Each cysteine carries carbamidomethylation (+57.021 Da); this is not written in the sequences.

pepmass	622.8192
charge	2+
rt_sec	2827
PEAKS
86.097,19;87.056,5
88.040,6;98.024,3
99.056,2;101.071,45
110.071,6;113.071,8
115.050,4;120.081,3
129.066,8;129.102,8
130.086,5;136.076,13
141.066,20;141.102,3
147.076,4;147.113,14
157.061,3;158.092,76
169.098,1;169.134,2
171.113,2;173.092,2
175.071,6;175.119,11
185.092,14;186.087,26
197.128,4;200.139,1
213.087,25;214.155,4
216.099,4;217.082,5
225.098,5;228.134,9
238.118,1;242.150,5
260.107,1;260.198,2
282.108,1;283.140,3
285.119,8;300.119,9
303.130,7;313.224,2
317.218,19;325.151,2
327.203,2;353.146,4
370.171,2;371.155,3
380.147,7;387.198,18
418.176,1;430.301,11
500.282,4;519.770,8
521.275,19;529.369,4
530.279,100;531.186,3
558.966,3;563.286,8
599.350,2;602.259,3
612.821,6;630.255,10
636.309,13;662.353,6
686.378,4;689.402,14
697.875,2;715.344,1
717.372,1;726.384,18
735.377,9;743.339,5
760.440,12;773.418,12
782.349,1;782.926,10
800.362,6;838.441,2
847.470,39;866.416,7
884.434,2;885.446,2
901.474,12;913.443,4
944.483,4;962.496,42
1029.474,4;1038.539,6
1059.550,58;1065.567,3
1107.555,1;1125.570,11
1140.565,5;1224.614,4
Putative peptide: NAPDSACVIGLK, probability 99%
Mass error: +0.6 ppm
Intensity explained: 57%
Cleavages seen: 10 of 11
From protein: ATP-dependent 6-phosphofructokinase, liver type (PFKL, P17858)
Residues: 702-713
Organism: Homo sapiens
Neutral mass: 1243.624 Da
Order not fixed by the main ion series: N1-A2
Ion assignments: 86.097 is immonium L/I, 87.056 is a1, 88.040 is immonium D, 129.102 is y1-H2O, 130.086 is y1-NH3, 141.102 is int(AP-CO), 147.113 is y1, 158.092 is a2, 169.098 is int(AP), 171.113 is int(IG), 185.092 is int(PD-CO), 186.087 is b2, 213.087 is int(PD), 260.107 is int(CV), 260.198 is y2, 282.108 is int(PDS-H2O), 283.140 is b3, 300.119 is int(PDS), 317.218 is y3, 371.155 is int(APDS), 418.176 is int(SACV), 430.301 is y4, 521.275 is y10-H2O^2+, 529.369 is y5, 530.279 is y10^2+, 531.186 is int(PDSAC), 630.255 is int(PDSACV), 689.402 is y6, 760.440 is y7, 847.470 is y8, 944.483 is y9-H2O, 962.496 is y9, 1059.550 is y10

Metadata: The specimen is from Homo sapiens. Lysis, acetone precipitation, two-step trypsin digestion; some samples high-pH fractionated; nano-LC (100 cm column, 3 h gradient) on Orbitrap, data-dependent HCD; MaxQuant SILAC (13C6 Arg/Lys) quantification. Sample conditions: strain: HCA2-hTert; material: primary fibroblasts; genotype: ATG7 knockout; treatment: heavy SILAC labeling (13C6 Arg, 13C6 Lys); time: 6 days of labeling; medium: SILAC MEM with 15% dialyzed FBS; setting: confluent quiescent culture. MS2 fragmentation method: HCD.